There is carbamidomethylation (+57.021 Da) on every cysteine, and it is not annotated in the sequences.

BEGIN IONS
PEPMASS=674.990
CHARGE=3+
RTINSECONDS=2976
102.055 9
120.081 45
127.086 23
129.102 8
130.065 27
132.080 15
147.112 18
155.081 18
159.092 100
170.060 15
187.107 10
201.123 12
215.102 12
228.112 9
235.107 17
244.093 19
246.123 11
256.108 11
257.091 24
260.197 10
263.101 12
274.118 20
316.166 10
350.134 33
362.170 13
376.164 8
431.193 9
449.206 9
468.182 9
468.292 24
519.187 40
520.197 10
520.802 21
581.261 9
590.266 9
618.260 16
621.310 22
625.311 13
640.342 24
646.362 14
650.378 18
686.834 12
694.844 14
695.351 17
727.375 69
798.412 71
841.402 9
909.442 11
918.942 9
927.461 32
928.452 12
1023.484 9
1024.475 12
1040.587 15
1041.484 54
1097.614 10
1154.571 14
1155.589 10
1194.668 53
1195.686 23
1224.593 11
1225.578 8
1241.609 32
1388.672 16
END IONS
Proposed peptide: WSFDVFSLNEASGDHALK
Certainty: 99%
Modifications: none
Formula: C92H131N23O29
Monoisotopic mass: 2021.9483 Da
Explained intensity: 63%
Cleavages seen: 13 of 17
Explained peaks: 147.11 = y1, 260.20 = y2, 468.29 = y4, 640.34 = y6, 727.38 = y7, 798.41 = y8, 927.46 = y9, 1041.48 = y10, 1154.57 = y11, 1241.61 = y12, 621.31 = y12++, 1388.67 = y13, 694.84 = y13++, 918.94 = y17++, 274.12 = b2, 129.10 = y1-H2O, 909.44 = y9-H2O, 1023.48 = y10-H2O, 1024.48 = y10-NH3, 1224.59 = y12-NH3, 256.11 = b2-H2O, 246.12 = a2, 187.11 = int DV-CO, 201.12 = int SL, 215.10 = int DV, 235.11 = int SF, 244.09 = int NE, 263.10 = int FD, 350.13 = int SFD, 362.17 = int FDV, 449.21 = int SFDV, 102.06 = immonium E, 120.08 = immonium F, 159.09 = immonium W, 695.35 = y13++ 13C

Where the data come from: Fragment ions were generated by HCD. The peptides are synthetic standards.